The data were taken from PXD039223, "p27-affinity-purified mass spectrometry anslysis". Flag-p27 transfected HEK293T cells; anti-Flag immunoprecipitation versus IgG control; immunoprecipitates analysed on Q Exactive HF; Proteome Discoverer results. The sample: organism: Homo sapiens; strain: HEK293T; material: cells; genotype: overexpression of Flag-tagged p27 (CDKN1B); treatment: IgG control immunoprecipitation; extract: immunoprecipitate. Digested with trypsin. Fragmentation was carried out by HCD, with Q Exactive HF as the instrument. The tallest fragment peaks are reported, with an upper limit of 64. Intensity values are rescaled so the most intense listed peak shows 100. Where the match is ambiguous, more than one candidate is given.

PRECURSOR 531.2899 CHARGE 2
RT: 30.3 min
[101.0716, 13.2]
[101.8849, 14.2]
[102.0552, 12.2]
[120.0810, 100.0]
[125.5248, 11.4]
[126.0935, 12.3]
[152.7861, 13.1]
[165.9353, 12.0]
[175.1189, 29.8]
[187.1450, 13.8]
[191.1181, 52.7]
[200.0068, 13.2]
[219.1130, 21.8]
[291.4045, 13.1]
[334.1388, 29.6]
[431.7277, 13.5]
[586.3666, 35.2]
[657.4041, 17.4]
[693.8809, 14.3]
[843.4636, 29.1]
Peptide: AFDAAGIQIR (50%) / AFDAAGLQIR (50%)
I/L variants: identical fragment masses.
Neutral mass: 1060.565 Da
Ion assignments for the first candidate:
[101.0716, 13.2] (Imm-Q)
[101.8849, 14.2] (none)
[102.0552, 12.2] (none)
[120.0810, 100.0] (Imm-F)
[125.5248, 11.4] (none)
[126.0935, 12.3] (none)
[152.7861, 13.1] (none)
[165.9353, 12.0] (none)
[175.1189, 29.8] (y1)
[187.1450, 13.8] (none)
[191.1181, 52.7] (a2)
[200.0068, 13.2] (none)
[219.1130, 21.8] (b2)
[291.4045, 13.1] (none)
[334.1388, 29.6] (b3)
[431.7277, 13.5] (none)
[586.3666, 35.2] (y5)
[657.4041, 17.4] (y6)
[693.8809, 14.3] (none)
[843.4636, 29.1] (y8)